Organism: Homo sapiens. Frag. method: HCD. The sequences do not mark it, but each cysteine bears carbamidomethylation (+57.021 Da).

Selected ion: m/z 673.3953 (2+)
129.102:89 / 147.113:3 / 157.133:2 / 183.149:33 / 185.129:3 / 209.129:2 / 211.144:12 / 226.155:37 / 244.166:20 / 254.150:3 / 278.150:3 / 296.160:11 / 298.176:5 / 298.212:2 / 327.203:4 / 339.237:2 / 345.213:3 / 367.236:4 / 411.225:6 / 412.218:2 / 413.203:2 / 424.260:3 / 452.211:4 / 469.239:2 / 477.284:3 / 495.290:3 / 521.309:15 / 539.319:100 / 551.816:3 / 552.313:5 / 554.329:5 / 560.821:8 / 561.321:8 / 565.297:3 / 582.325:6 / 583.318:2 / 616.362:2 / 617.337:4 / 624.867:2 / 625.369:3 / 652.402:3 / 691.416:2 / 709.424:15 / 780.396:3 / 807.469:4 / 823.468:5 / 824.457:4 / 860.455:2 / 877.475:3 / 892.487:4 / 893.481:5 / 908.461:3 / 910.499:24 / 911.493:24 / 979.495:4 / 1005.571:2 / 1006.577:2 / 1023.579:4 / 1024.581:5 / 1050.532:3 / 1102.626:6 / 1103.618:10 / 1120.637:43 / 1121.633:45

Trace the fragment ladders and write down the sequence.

The uncharged mass of the precursor at m/z 673.3953 (2+) is 1344.776 Da.

y ladder from the C-terminus, baseline water + proton = 19.018:
y1 147.113: +128.095 = K
y2 244.166: +97.053 = P
y3 345.213: +101.047 = T
y5 539.319: +194.106 = possibly P + P
y6 652.402: +113.083 = L/I
y7 709.424: +57.022 = G
y8 823.468: +114.044 = N
y9 910.499: +87.031 = S
y10 1023.579: +113.080 = L/I
y11 1120.637: +97.058 = P
Taking the last y ion from MH+ leaves 225.15 = perhaps K + P (order unknown)

Start at 1.007 (a proton) and follow the b series from the N-terminus:
b2 226.155: +225.148 = perhaps K + P (order unknown)
b(n) 807.469: +581.314 = residues not identified by this step
b(n) 1102.626: +295.157 = residues not identified by this step
Remainder from the last b ion to MH+ minus water: 225.15 = perhaps K + P (order unknown)

These steps get as far as <gap 225.148>PLSNGL<gap 194.106>TPK, leaving the gaps open. Any L could be I.

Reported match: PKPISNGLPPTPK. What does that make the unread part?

Gap 225.148 -> PK (225.148)
Gap 194.106 -> PP (194.106)
Calculated mass 1344.777 Da; observed 1344.776 Da.

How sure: very high, 99%
Peak labels: y1-H2O at 129.102, y1 at 147.113, internal PI-CO at 183.149, b2-NH3 at 209.129, internal PI at 211.144, b2 at 226.155, y2 at 244.166, internal PPT-H2O at 278.150, internal PPT at 296.160, internal PIS at 298.176, y3-H2O at 327.203, internal KPI at 339.237, y3 at 345.213, internal PISN at 412.218, y4-H2O at 424.260, internal PISNG at 469.239, y5-H2O at 521.309, y5 at 539.319, b11 2+ at 551.816, y11-NH3 2+ at 552.313, y11 2+ at 560.821, y11 2+ isotope at 561.321, internal PISNGL at 582.325, y12-NH3 2+ at 616.362, y12 2+ at 624.867, y12 2+ isotope at 625.369, y6 at 652.402, y7-H2O at 691.416, y7 at 709.424, b8 at 807.469, y8 at 823.468, y9-H2O at 892.487, y9 at 910.499, y10-H2O at 1005.571, y10 at 1023.579, y10 isotope at 1024.581, b11 at 1102.626, y11-NH3 at 1103.618, y11 at 1120.637, y11 isotope at 1121.633